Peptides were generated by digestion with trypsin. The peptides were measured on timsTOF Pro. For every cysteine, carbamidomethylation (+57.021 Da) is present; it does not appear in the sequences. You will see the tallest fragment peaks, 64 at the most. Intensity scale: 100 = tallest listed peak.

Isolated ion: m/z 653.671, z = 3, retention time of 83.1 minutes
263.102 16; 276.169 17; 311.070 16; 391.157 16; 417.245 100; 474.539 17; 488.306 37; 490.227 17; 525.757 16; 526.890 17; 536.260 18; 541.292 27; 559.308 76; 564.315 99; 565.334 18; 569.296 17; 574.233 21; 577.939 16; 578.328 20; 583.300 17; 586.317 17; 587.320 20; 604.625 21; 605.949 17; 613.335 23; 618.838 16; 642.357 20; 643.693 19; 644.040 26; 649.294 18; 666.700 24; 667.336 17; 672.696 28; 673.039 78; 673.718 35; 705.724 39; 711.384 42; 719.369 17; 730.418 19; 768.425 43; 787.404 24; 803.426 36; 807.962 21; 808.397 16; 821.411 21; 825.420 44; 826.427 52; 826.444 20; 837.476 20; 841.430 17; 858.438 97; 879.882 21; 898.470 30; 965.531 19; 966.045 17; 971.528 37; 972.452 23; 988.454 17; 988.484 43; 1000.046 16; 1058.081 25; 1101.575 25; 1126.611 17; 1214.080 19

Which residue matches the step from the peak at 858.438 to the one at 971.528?
Peak-to-peak difference 113.090; matches leucine or isoleucine (L/I), residue mass 113.084.

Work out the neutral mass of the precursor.
Take the m/z, subtract 1.00728, multiply what remains by 3, and you get 1957.991 Da.

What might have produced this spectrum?
1) KIESTPMALYNFFIER - confident

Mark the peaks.
417.245 -> y3, 541.292 -> b5-18, 559.308 -> b5, 564.315 -> y4, 711.384 -> y5, 787.404 -> b7, 808.397 -> y6-17, 825.420 -> y6, 858.438 -> b8, 971.528 -> b9, 988.484 -> y7, 1101.575 -> y8